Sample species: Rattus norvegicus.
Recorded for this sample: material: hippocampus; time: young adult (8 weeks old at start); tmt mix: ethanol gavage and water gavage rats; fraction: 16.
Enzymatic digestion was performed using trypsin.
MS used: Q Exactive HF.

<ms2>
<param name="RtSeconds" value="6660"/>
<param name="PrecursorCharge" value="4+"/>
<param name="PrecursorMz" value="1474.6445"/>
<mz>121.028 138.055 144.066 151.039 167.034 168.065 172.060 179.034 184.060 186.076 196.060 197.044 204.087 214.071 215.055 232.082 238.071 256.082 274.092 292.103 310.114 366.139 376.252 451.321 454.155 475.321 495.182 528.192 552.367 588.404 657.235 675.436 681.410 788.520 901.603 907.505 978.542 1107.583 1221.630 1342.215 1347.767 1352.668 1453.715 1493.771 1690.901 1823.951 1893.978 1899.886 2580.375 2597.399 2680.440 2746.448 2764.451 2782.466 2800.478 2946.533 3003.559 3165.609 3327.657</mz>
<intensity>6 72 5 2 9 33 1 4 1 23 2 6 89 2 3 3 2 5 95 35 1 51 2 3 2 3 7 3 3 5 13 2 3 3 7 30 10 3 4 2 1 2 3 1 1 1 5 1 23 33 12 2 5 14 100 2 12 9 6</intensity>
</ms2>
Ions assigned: y1 = 451.321, y2 = 552.367, y3 = 681.410, y5 = 907.505, y6 = 978.542, y7 = 1107.583, y8 = 1221.630, y9 = 1352.668, y10 = 1453.715, b1 = 376.252, b2 = 475.321, b3 = 588.404, b4 = 675.436, b5 = 788.520, b6 = 901.603, b13 = 1690.901, oxonium HexNAc fragment = 138.055, oxonium HexNAc fragment = 144.066, oxonium HexNAc-2H2O = 168.065, oxonium HexNAc-H2O = 186.076, oxonium HexNAc = 204.087, oxonium NeuAc-H2O = 274.092, oxonium NeuAc = 292.103, oxonium HexHexNAc = 366.139, oxonium Hex2HexNAc = 528.192, oxonium HexHexNAcNeuAc = 657.235, Y0 = 2597.399, Y1 = 2800.478, Y1+Fuc = 2946.533, Y2 = 3003.559, Y3 = 3165.609, Y4 = 3327.657
Top candidate: [TMTpro]-AVISLLN[Glycan:HexNAc5Hex6Fuc1NeuAc4]ETMNEAPEETK[TMTpro]
Probability correct: 90%
Calculated monoisotopic mass: 5894.5449 Da
Precursor error: +0.7 ppm
Share of listed intensity explained: 84%
Bond coverage: 15 of 17
Observed mass: 5894.549 Da
Stretches of unproven order: N7-E8, P14-E15